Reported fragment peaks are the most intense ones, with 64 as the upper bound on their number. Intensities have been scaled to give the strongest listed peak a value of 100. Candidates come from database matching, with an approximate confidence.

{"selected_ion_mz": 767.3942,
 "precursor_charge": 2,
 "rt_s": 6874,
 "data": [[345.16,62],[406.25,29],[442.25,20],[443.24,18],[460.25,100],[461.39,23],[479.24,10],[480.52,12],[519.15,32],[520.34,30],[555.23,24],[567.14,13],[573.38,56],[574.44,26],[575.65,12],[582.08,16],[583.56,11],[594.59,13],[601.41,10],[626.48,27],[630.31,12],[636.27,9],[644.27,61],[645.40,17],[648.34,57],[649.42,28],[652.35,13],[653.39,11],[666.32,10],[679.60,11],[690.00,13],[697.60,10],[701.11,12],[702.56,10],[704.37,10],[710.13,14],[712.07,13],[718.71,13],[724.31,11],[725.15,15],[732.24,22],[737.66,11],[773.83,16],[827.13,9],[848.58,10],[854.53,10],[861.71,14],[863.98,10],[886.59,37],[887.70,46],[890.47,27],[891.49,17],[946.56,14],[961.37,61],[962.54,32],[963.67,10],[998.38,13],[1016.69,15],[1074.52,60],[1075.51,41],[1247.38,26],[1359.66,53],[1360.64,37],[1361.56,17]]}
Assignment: [Acetyl]-SEFLELEALDGIR
Match confidence: secure
Not ruled out: -
Modifications: acetylation on the N-terminus; Theoretical neutral mass: 1532.7722 Da; Intensity explained: 61%; Bonds covered: 8 of 12; Measured neutral mass: 1532.774 Da; Residues the ladder does not order: S1-F3, L6-E7, G11-I12
Assignments:
345.16  y3
460.25  y4
573.38  y5
644.27  y6
886.59  y8
406.25  b3
519.15  b4
648.34  b5
890.47  b7
961.37  b8
1074.52  b9
1359.66  b12
442.25  y4-H2O
555.23  y5-H2O
630.31  b5-H2O
461.39  y4 isotope
574.44  y5 isotope
645.40  y6 isotope
649.42  b5 isotope
891.49  b7 isotope
962.54  b8 isotope
1075.51  b9 isotope
1360.64  b12 isotope

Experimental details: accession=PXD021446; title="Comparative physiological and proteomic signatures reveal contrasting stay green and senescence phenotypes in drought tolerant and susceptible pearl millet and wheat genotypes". Organisms in this study: Triticum aestivum and [Pennisetum] glaucum subsp. monodii. Sample conditions: extract: total protein, SDS-PAGE pre-fractionated, in-gel tryptic digest. The digestion used trypsin. Fragmentation: CID; instrument: LTQ Orbitrap Elite. Low-resolution MS/MS; allow 0.5 m/z on fragment masses.